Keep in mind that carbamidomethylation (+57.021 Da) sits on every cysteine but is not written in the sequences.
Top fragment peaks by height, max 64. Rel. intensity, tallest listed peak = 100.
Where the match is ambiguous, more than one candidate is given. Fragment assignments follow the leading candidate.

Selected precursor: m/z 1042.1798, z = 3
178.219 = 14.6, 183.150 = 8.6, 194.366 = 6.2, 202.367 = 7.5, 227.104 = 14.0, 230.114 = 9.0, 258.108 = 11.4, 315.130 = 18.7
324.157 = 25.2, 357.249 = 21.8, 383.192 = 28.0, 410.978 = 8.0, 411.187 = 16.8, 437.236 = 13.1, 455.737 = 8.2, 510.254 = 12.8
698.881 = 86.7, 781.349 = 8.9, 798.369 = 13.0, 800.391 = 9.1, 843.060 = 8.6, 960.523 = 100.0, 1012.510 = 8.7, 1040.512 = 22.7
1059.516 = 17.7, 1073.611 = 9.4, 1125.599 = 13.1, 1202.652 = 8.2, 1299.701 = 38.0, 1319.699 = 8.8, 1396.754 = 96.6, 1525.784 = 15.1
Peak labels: y3 at 357.249, y9 at 960.523, y10 at 1073.611, y11 at 1202.652, y12 at 1299.701, y13 at 1396.754, y13++ at 698.881, y14 at 1525.784, b2 at 258.108, b3 at 315.130, b10 at 1059.516, b4-NH3 at 411.187, b5-NH3 at 510.254, b8-NH3 at 798.369, a2 at 230.114, internal-EP at 227.104, internal-EPP at 324.157, internal-PPEL at 437.236
Sequences that fit:
  QEGIVSNSIMYFTEEPPELPANSPHPLK | 90%
Mods: none; Formula: C140H214N34O45S; Calculated mass: 3123.5223 Da; Intensity explained: 77%; Bond coverage: 10 of 27; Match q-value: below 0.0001; Taxon: Homo sapiens; Precursor neutral mass: 3123.518 Da; Order taken from the database: Q1-E2, I4-M10, Y11-E14, P20-H25, P26-K28

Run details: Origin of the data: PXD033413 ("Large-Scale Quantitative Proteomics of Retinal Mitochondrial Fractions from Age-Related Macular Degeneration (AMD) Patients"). The specimen is from Homo sapiens. Experimental condition: material: retinal pigment epithelium, organelle-enriched fraction; clinical group: early AMD (Minnesota Grading System stage 2). The proteins had been digested by trypsin. Instrument for these spectra: Orbitrap Fusion Lumos.